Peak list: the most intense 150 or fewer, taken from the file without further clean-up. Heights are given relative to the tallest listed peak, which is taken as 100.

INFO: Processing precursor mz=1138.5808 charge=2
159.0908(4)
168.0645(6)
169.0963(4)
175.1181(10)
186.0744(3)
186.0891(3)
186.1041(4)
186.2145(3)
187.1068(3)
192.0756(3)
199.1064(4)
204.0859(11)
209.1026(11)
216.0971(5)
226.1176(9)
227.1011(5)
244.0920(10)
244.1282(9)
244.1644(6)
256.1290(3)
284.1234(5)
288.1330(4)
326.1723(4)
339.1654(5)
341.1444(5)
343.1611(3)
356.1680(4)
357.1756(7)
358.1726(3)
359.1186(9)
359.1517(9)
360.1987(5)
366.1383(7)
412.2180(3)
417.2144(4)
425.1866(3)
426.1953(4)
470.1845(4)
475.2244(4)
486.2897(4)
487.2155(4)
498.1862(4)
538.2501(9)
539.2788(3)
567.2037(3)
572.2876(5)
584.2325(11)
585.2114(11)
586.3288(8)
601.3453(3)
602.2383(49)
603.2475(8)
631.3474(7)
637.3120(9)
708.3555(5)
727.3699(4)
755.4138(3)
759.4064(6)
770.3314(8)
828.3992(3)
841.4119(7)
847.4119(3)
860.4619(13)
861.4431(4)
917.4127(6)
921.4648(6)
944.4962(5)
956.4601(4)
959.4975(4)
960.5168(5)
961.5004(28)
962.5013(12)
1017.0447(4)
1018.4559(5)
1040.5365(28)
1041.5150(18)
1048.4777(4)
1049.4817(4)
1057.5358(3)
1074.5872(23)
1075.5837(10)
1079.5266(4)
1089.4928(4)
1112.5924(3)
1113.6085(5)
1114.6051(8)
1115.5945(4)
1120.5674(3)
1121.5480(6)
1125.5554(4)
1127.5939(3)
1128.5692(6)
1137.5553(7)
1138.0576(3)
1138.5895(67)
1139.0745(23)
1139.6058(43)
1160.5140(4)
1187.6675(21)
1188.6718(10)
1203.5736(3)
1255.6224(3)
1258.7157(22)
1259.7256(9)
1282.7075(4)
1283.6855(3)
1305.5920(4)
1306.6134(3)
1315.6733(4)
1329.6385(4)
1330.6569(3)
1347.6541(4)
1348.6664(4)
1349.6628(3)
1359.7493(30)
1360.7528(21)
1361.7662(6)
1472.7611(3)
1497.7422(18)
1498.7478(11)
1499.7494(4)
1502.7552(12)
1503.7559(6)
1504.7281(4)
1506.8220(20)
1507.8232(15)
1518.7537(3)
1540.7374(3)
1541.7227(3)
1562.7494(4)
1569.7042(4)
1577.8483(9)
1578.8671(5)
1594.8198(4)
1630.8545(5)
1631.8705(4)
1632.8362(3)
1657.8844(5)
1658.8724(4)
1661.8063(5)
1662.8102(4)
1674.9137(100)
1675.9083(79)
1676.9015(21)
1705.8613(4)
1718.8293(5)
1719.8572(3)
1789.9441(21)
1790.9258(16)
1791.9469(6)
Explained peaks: y1 175.1181, y5 631.3474, y6 759.4064, y7 860.4619, y8 961.5004, y9 1074.5872, y10 1187.6675, y11 1258.7157, y12 1359.7493, y13 1506.8220, y14 1577.8483, y15 1674.9137, y16 1789.9441, y18²⁺ 1017.0447, b2 244.0920, b3 359.1186, b4 487.2155, b5 602.2383, b7 770.3314, b8 917.4127, b9 1018.4559, b10 1089.4928, b12 1315.6733, y8-NH3 944.4962, y15-NH3 1657.8844, b4-NH3 470.1845, b5-H2O 584.2325, b5-NH3 585.2114, a2 216.0971, int PA 169.0963, int DK 244.1282, int DPA 284.1234, int QTQ 358.1726, int KDPA 412.2180, int PAFT 417.2144, b5+i 603.2475, y8+i 962.5013, y9+i 1075.5837, y10+i 1188.6718, y11+i 1259.7256, y12+i 1360.7528, y12+2i 1361.7662, y13+i 1507.8232, y15+i 1675.9083, y15+2i 1676.9015
Possible peptides:
1. NEDKDPAFTALLTTQTQVQR | very high
Mods: none; Theoretical neutral mass: 2275.1444 Da; Precursor error: +1.1 ppm; Intensity explained: 50%; Backbone bonds with an ion: 15 of 19; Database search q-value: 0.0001; From protein: Cysteine-rich secretory protein 3 (CRISP3, P54108); Position in protein: 21-40; Species: Homo sapiens; Measured neutral mass: 2275.147 Da; Specificity: one end was not made by the enzyme; Order not shown by the fragments: N1-E2, T16-Q19

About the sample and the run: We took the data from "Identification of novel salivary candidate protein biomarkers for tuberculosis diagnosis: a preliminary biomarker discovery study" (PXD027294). The sample was prepared from Homo sapiens. Recorded for this sample: material: saliva. The enzyme used for digestion was trypsin. Recorded with HCD fragmentation (instrument: Q Exactive).